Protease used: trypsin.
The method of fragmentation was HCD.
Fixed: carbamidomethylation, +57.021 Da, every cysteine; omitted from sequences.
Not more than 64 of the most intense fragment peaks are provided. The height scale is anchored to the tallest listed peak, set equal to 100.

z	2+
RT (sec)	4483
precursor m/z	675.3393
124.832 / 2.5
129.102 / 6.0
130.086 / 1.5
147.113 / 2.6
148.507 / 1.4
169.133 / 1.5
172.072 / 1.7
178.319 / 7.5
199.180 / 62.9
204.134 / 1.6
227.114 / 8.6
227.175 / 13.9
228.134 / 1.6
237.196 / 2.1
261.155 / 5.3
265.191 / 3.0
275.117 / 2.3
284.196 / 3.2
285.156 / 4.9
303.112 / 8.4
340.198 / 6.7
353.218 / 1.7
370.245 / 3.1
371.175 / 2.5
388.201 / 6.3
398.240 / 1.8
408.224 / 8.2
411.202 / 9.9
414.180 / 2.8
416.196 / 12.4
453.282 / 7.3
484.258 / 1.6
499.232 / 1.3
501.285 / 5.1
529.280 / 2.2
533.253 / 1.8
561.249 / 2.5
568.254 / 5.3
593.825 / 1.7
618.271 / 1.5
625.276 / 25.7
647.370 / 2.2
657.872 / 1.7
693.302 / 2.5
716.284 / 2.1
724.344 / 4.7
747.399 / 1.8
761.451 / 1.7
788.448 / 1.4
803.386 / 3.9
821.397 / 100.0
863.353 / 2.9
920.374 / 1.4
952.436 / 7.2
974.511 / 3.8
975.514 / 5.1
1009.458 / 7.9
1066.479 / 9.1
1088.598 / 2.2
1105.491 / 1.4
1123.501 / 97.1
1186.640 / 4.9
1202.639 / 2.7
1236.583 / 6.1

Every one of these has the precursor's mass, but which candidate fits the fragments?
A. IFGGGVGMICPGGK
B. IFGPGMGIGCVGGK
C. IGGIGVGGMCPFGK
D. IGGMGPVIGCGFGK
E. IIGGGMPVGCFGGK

E fits best. Matched b and y fragment ions: 4 for A, 4 for B, 7 for C, 8 for D and 18 for E.

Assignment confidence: confident
Fragment ions: y1 (147.11), y2 (204.13), y3 (261.16), y4 (408.22), y5 (568.25), y6 (625.28), y7 (724.34), y8 (821.40), y8²⁺ (411.20), y9 (952.44), y10 (1009.46), y11 (1066.48), y12 (1123.50), y13 (1236.58), b2 (227.18), b3 (284.20), b5 (398.24), b6 (529.28), y1-H2O (129.10), y1-NH3 (130.09), a2 (199.18), a5 (370.25), a6 (501.29), GGG internal (172.07), IGG internal (228.13), IGGG internal (285.16), GGGM internal (303.11), PVGC internal (414.18), PVGCF internal (561.25), PVGCFG internal (618.27)